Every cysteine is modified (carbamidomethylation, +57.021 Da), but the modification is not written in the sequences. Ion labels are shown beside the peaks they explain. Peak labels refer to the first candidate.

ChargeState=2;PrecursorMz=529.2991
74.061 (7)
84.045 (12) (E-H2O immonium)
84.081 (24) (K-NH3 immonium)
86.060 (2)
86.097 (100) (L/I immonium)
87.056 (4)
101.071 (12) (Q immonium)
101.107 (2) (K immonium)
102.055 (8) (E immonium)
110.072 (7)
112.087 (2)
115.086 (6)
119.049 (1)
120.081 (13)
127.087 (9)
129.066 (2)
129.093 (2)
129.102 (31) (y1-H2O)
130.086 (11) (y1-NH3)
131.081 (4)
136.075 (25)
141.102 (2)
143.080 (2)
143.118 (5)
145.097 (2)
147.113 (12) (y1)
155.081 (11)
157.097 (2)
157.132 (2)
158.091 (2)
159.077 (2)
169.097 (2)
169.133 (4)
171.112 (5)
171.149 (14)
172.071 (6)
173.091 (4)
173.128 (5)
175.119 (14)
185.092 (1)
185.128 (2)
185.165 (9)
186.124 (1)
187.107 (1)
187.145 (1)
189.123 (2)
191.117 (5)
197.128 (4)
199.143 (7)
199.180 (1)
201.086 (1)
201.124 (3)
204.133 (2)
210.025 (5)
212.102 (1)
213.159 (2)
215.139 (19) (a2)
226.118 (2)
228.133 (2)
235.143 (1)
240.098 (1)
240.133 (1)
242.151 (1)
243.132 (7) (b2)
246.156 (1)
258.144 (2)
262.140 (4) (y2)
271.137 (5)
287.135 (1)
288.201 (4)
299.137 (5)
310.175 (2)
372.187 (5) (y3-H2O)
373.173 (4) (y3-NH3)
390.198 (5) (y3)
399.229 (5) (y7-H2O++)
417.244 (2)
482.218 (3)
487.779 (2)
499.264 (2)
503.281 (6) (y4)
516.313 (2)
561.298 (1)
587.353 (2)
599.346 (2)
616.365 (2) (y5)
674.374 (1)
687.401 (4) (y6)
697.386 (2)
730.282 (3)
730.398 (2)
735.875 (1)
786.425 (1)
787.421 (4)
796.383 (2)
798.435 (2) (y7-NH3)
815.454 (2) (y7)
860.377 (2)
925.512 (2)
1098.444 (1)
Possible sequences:
#1 LEQALIQDK (confidence 99%)
Mods: none
Monoisotopic mass: 1056.5815 Da
Precursor error: +2.0 ppm
Share of listed intensity explained: 49%
Taxon: Phaeocystis antarctica

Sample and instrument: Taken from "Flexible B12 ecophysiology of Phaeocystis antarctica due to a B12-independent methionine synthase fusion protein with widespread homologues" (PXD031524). Sampled organism(s): Phaeocystis antarctica. Peptides were generated by digestion with trypsin. What were the spectra measured on? Q Exactive.